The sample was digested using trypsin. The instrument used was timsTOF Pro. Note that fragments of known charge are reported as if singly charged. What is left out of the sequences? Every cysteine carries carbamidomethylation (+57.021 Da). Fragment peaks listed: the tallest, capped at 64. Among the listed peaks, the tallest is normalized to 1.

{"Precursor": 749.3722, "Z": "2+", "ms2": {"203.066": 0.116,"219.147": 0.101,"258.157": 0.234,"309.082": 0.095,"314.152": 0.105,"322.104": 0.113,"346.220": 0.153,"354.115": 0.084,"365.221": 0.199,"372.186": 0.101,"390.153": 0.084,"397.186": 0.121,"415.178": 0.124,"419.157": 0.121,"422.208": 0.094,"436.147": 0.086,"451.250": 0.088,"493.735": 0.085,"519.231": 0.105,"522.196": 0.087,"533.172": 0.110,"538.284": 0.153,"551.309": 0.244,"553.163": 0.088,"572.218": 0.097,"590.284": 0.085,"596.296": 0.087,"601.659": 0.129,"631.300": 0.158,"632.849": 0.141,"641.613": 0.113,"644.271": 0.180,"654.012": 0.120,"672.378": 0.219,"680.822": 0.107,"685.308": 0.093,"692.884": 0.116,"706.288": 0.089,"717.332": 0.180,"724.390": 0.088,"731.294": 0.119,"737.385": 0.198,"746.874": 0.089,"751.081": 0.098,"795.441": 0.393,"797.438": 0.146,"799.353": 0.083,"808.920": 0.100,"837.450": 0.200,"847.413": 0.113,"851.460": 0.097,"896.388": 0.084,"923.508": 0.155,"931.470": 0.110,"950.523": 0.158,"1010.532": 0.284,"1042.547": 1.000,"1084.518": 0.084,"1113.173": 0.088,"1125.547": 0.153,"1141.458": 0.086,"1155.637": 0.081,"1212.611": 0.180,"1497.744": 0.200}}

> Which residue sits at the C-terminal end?
That is lysine (K).

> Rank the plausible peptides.
  WVSDSQIMSVAFK [0.99]

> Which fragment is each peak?
ion	m/z
y7	795.44
y9	1010.53
y5	551.31
a2	258.16
precursor	1497.74
y3	365.22
y11	1212.61
y8	923.51
y10	1125.55
b7-NH3	799.35

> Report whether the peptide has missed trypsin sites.
No.

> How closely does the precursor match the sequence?
Error in ppm: -2.3 (calculated m/z 749.3740).

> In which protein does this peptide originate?
Macrophage mannose receptor 1 (Mrc1, Q61830), residues 60 to 72.